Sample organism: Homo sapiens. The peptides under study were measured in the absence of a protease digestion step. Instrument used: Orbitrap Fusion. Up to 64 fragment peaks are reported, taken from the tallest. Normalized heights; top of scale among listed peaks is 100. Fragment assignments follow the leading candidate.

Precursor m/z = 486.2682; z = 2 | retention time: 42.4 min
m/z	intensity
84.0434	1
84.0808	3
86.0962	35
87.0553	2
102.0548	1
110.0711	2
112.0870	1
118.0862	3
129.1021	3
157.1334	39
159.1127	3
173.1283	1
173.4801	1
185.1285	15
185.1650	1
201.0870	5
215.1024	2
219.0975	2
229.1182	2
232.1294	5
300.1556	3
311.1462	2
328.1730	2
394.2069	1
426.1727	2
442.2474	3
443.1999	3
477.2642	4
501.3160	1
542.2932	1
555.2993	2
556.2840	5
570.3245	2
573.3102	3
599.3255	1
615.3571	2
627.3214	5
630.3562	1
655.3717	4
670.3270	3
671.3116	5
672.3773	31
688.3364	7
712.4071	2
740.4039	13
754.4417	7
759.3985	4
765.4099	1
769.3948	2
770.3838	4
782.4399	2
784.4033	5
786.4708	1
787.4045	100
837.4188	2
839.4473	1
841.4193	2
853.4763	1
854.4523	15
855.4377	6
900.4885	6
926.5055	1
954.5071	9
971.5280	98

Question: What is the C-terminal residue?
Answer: V (valine).

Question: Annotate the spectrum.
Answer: 118.09 -> y1 +V; 232.13 -> y2 +N; 615.36 -> y5 +LNR; 672.38 -> y6 +G; 787.40 -> y7 +D; 394.21 -> y7(2+); 900.49 -> y8 +I; 185.13 -> b2 +AI; 300.16 -> b3 +D; 740.40 -> b7; 854.45 -> b8 +N; 215.10 -> y2-NH3; 769.39 -> y7-H2O; 770.38 -> y7-NH3; 837.42 -> b8-NH3; 157.13 -> a2; 712.41 -> a7; 477.26 -> p-H2O(2+); 971.53 -> p; 229.12 -> internal ID; 86.10 -> L/I immonium; 87.06 -> N immonium; 112.09 -> R-NH3 immonium

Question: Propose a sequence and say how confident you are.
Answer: AIDGLNRNV
Probability: 98%